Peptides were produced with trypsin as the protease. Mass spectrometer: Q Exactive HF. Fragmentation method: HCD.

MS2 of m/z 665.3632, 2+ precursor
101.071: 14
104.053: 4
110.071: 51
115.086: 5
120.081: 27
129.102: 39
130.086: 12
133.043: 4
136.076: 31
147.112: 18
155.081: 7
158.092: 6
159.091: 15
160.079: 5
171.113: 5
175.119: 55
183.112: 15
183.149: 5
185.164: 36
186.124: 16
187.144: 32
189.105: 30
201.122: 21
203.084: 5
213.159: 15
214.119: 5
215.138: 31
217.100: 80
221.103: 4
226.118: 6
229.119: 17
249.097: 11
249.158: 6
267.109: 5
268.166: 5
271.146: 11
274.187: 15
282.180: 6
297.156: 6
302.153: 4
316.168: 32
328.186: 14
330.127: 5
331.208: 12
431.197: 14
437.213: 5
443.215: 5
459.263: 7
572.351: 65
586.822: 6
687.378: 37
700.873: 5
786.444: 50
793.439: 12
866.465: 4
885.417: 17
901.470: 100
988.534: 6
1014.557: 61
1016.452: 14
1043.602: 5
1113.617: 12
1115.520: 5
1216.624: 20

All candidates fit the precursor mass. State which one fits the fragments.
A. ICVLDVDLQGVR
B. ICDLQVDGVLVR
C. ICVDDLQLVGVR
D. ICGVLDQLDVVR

The answer is ICVLDVDLQGVR, option A. b and y ions matched in the spectrum: 13 for A, 5 for B, 9 for C and 5 for D.

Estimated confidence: 99%
Assigned peaks:
| m/z | ion |
|---|---|
| 175.12 | y1 |
| 274.19 | y2 |
| 331.21 | y3 |
| 459.26 | y4 |
| 572.35 | y5 |
| 687.38 | y6 |
| 786.44 | y7 |
| 901.47 | y8 |
| 1014.56 | y9 |
| 1113.62 | y10 |
| 1216.62 | y11 |
| 217.10 | b2 |
| 316.17 | b3 |
| 158.09 | y1-NH3 |
| 189.11 | a2 |
| 185.16 | internal VL-CO |
| 201.12 | internal LD-CO |
| 203.08 | internal CV |
| 213.16 | internal VL |
| 229.12 | internal LD |
| 328.19 | internal VLD |
| 330.13 | internal DVD |
| 431.20 | internal CVLD |
| 443.22 | internal LDVD |
| 101.07 | immonium Q |